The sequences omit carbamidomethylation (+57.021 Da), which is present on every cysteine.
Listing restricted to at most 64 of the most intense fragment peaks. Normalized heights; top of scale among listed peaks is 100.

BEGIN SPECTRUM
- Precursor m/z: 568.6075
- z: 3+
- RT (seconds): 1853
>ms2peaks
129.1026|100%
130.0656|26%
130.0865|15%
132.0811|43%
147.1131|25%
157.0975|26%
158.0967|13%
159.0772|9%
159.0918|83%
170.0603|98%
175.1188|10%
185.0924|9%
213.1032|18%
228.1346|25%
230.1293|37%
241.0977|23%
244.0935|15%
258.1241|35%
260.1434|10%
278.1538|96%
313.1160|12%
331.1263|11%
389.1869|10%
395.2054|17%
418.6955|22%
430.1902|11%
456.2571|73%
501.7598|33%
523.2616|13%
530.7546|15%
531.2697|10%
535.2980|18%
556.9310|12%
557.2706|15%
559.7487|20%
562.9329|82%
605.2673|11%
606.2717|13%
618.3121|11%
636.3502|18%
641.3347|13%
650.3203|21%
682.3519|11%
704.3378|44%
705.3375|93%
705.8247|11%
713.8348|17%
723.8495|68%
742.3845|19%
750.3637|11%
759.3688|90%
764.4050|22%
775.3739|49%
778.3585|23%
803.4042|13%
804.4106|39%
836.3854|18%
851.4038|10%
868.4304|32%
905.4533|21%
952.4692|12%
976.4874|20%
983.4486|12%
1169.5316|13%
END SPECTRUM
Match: WALRPEDGEDKEMK (0.99)
Mods: none
Formula: C73H114N20O25S
Monoisotopic mass: 1702.7985 Da
Precursor error: +1.3 ppm
Matched intensity: 44%
Protein: Mitotic interactor and substrate of PLK1 (MISP, Q8IVT2)
Fragment matches:
ion	m/z
y1	147.1131
y2	278.1538
y5	650.3203
y7	836.3854
y7 2+	418.6955
y12 2+	723.8495
y13 2+	759.3688
b2	258.1241
b7	868.4304
b10	1169.5316
b12 2+	713.8348
y1-H2O	129.1026
y1-NH3	130.0865
y2-H2O	260.1434
y3-H2O	389.1869
y13-H2O 2+	750.3637
b7-NH3	851.4038
a2	230.1293
precursor-NH3 3+	562.9329
immonium W	159.0918
Likely interfering peptide: GVSYSVHAYTGQPSPR (3+, m/z 569.28): b2 157.0975, y1 175.1188, y4 456.2571, y6 641.3347, y7 742.3845, y8 905.4533, y9 976.4874

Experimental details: The sample was taken from Homo sapiens. Fragmentation = HCD.